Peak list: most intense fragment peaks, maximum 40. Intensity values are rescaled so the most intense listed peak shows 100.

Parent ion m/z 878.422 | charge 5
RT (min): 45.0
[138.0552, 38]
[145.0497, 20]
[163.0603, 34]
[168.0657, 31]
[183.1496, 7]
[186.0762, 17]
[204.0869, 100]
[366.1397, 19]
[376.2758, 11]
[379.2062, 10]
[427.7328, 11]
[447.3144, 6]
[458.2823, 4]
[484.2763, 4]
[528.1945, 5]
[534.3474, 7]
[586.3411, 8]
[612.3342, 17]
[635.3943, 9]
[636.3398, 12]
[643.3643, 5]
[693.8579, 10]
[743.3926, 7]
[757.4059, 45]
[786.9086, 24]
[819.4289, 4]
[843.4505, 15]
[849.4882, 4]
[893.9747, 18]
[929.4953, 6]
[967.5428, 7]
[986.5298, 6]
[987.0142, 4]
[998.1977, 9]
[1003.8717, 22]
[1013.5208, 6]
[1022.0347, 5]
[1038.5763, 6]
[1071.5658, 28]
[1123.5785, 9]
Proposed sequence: [TMT6plex]-DLQGNPIAN[Glycan:HexNAc2Hex6]ATISVDGIDHDVTSAK[TMT6plex] 90%
Modified residues: a TMT 6/10/11-plex tag on the N-terminus, an N-glycan of composition HexNAc2Hex6 on N9 and a TMT 6/10/11-plex tag on K25
Bond coverage: 18 of 24
Source protein: Carboxypeptidase E (Cpe, P15087)
Location: 382-406
Interpreted peaks:
376.2758 → y1
447.3144 → y2
534.3474 → y3
635.3943 → y4
849.4882 → y6
636.3398 → y10²⁺
693.8579 → y11²⁺
743.3926 → y12²⁺
786.9086 → y13²⁺
843.4505 → y14²⁺
893.9747 → y15²⁺
929.4953 → y16²⁺
1022.0347 → y18²⁺
458.2823 → b2
586.3411 → b3
643.3643 → b4
757.4059 → b5
967.5428 → b7
1038.5763 → b8
1013.5208 → y18-NH3²⁺
138.0552 → HexNAc fragment
168.0657 → HexNAc-2H2O
186.0762 → HexNAc-H2O
204.0869 → HexNAc
366.1397 → HexHexNAc
528.1945 → Hex2HexNAc
1003.8717 → Y0³⁺
1071.5658 → Y1³⁺

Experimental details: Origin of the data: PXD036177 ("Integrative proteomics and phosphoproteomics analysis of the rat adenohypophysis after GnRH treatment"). This one is from Rattus norvegicus. The sample: material: adenohypophysis; multiplexed conditions: negative control and GnRH (gonadorelin) treated. Digested with trypsin. Instrument: Q Exactive HF (fragmentation by HCD).